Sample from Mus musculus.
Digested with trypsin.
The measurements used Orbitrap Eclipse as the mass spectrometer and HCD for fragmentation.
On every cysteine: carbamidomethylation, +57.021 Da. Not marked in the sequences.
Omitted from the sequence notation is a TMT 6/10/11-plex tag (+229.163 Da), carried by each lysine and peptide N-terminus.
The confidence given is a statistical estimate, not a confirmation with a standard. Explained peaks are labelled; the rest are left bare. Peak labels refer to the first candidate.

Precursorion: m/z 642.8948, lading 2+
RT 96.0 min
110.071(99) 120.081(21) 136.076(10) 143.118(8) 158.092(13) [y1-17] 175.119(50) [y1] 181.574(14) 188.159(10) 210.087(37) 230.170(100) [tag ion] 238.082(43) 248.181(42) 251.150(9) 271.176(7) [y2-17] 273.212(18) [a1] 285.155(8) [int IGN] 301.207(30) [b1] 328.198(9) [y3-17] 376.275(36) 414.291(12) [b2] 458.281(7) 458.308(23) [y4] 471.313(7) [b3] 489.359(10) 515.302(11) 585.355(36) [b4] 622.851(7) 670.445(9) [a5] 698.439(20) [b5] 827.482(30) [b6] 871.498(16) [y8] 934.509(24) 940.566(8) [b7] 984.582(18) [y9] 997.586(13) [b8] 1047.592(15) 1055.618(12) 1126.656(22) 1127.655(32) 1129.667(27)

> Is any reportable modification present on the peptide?
None to report.

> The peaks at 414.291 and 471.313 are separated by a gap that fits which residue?
With a residue mass of 57.021, glycine (G) matches the gap of 57.022.

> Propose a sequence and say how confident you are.
1. AIGNIELGIR (99%)

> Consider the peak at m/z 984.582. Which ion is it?
The peak at m/z 984.582 is the ion y9, which here means the last 9 residues (IGNIELGIR), charge 1+.

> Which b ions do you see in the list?
b1, b2, b3, b4, b5, b6, b7 and b8.

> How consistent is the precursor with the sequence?
The theoretical value, m/z 642.8955, yields a relative error of -1.1 ppm.

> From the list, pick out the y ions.
y1, y4, y8 and y9.